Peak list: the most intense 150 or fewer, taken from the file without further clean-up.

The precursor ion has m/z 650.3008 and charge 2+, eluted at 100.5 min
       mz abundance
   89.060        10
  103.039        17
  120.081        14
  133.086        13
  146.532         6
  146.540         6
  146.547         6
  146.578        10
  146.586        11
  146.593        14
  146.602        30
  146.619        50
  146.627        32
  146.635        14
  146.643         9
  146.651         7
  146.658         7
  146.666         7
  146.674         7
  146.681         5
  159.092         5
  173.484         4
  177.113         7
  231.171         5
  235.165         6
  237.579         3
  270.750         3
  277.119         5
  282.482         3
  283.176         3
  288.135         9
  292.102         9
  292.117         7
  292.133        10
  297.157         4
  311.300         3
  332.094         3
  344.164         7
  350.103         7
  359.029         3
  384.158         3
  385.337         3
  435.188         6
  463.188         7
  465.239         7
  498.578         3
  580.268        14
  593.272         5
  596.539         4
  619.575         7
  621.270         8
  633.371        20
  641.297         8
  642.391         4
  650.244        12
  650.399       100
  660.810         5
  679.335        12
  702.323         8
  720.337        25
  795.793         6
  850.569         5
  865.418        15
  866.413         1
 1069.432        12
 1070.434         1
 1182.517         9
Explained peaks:
y(2)+: 231.171
y(4)+: 465.239
y(5)+: 580.268
y(6)+: 679.335
y(7)+: 865.418
b(4)+: 435.188
b(5)+: 621.270
b(6)+: 720.337
b(9)+: 1069.432
b(10)+: 1182.517
b(3)-H2O+: 288.135
b(6)-H2O+: 702.323
a(5)+: 593.272
precursor-H2O++: 641.297
int(DSM[+15.9949]-H2O): 332.094
int(DSM[+15.9949]): 350.103
int(DSM[+15.9949]L): 463.188
immonium F: 120.081
immonium W: 159.092
y(7)+ isotope: 866.413
b(9)+ isotope: 1070.434
Proposed peptides:
  GTFEWVDSM[+15.9949]LV (near certain, 99%)
Mods: oxidation on M9
Formula: C59H86N12O19S
Theoretical neutral mass: 1298.5853 Da
Precursor mass error: +1.4 ppm
Matched intensity: 26%
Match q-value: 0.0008
Protein's organism: Homo sapiens
Observed mass: 1298.587 Da

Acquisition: Species: Homo sapiens. The sample: run type: fraction series; strain: SK-N-MC expressing HLA-A*02:01; material: cells; health: Ewing sarcoma; treatment: untreated; extract: HLA class I peptides (bb7.2 immunoprecipitation); fraction: 2. There was no protease digestion in this experiment. MS instrument: Orbitrap Fusion.